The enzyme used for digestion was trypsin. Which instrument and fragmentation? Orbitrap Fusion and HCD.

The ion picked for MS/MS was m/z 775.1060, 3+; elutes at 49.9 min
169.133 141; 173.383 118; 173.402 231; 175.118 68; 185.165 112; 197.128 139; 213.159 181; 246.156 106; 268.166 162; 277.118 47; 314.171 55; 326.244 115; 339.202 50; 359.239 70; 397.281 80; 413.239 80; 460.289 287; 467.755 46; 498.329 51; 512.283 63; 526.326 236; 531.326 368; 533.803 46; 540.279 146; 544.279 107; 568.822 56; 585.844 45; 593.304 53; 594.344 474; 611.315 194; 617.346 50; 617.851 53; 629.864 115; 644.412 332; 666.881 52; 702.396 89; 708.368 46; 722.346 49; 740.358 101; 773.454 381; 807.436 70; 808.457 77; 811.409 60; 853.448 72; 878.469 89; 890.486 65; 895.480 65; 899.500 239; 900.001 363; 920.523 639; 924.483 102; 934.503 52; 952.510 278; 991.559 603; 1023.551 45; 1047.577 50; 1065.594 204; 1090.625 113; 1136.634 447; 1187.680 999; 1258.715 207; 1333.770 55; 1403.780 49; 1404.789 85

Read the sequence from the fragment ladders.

Charge 3+ and m/z 775.1060 put the neutral mass of the precursor at 2322.296 Da.

y series | from C-terminus | start H2O + H+ (19.018):
y1 175.118: +156.100 = R
y2 246.156: +71.038 = A
y3 359.239: +113.083 = L/I
y4 460.289: +101.050 = T
y5 531.326: +71.037 = A
y6 644.412: +113.086 = L/I
y7 773.454: +129.042 = E
y8 920.523: +147.069 = F
y9 991.559: +71.036 = A
y10 1090.625: +99.066 = V
y11 1187.680: +97.055 = P
y12 1258.715: +71.035 = A
Taking the last y ion from MH+ leaves 1064.59 = a stretch of undetermined residues

b fragments, read from the N-terminus, starting with one proton (1.007):
b2 213.159: +212.152 = a gap that could be L/I + V
b3 326.244: +113.085 = L/I
b4 397.281: +71.037 = A
b5 526.326: +129.045 = E
b ion 808.457: +282.131 = a stretch of undetermined residues
b ion 895.480: +87.023 = S
b ion 952.510: +57.030 = G
b ion 1065.594: +113.084 = L/I
b ion 1136.634: +71.040 = A
b ion 1403.780: +267.146 = a stretch of undetermined residues

These singly charged ions give only part of the sequence: <gap 212.152>LAE<gap 282.131>SGLAPVAFELATLAR. L stands for leucine or isoleucine, which have the same mass.

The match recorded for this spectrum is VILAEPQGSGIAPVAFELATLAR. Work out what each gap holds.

- VI: calculated 212.152, observed 212.152
- PQG: calculated 282.133, observed 282.131
Whole peptide: calculated 2322.295 Da, measured 2322.296.

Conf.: very strong
Assigned peaks: 169.133: PV-CO internal; 175.118: y1; 185.165: a2; 197.128: PV internal; 213.159: b2; 246.156: y2; 268.166: APV internal; 277.118: FE internal; 314.171: LAE internal; 326.244: b3; 339.202: GIAP internal; 359.239: y3; 397.281: b4; 460.289: y4; 498.329: a5; 526.326: b5; 531.326: y5; 540.279: PQGSGI internal; 544.279: PVAFE internal; 594.344: y11^2+; 629.864: y12^2+; 644.412: y6; 773.454: y7; 808.457: b8; 878.469: b9-NH3; 890.486: y18-H2O^2+; 895.480: b9; 899.500: y18^2+; 900.001: y18^2+ M+1; 920.523: y8; 934.503: b10-H2O; 952.510: b10; 991.559: y9; 1047.577: b11-H2O; 1065.594: b11; 1090.625: y10; 1136.634: b12; 1187.680: y11; 1258.715: y12; 1403.780: b15